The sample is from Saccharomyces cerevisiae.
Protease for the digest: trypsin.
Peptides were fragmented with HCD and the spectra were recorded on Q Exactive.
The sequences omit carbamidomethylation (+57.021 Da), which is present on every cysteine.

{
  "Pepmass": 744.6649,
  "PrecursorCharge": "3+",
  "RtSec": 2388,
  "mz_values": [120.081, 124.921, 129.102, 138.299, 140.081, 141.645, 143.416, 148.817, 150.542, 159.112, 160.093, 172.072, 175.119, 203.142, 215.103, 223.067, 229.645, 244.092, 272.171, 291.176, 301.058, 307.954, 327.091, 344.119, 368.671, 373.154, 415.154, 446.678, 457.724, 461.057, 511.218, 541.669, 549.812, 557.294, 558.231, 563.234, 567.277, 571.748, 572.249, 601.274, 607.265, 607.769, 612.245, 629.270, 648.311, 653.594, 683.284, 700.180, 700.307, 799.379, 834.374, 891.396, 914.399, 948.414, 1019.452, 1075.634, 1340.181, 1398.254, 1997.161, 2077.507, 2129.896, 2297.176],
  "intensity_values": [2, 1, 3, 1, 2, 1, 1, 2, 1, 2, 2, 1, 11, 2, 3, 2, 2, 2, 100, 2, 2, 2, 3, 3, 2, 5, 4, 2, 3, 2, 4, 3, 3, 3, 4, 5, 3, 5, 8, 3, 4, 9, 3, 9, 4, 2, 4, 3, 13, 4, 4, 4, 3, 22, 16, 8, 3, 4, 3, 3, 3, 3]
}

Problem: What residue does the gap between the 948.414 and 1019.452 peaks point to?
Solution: Difference 71.038, in line with alanine (A) (residue mass 71.037).

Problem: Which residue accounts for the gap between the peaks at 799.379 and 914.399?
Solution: The distance between the peaks is 115.020, which fits the residue mass of aspartate (D), 115.027.

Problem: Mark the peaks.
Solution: [(175.119, "y1+ +R"), (272.171, "y2+ +P"), (648.311, "y5+ +FND"), (834.374, "y7+ +GE"), (891.396, "y8+ +G"), (948.414, "y9+ +G"), (1019.452, "y10+ +A"), (373.154, "b4+"), (558.231, "b6+ +AN"), (629.270, "b7+ +A"), (700.307, "b8+ +A"), (799.379, "b9+ +V"), (914.399, "b10+ +D"), (612.245, "b7-NH3+"), (683.284, "b8-NH3+"), (601.274, "a7+"), (172.072, "GGG internal"), (215.103, "VD internal"), (244.092, "GGE internal"), (344.119, "DNN internal"), (415.154, "DNNA internal"), (120.081, "F immonium")]

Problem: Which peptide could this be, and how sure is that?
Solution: APM[Oxidation]GANAAVDNNAAGGGEFNDPR, confident

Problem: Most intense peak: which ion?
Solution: m/z 272.171 is assigned as y2+, that is, the last 2 residues (PR), charge 1+.

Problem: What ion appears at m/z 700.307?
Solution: m/z: 700.307 | Ion: b8+ | Description: the first 8 residues (APMGANAA), charge 1+

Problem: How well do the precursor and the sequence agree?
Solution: Using the theoretical m/z of 744.6627, one obtains an error of +3.0 ppm.

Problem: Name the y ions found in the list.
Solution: y1, y2, y5, y7, y8, y9 and y10.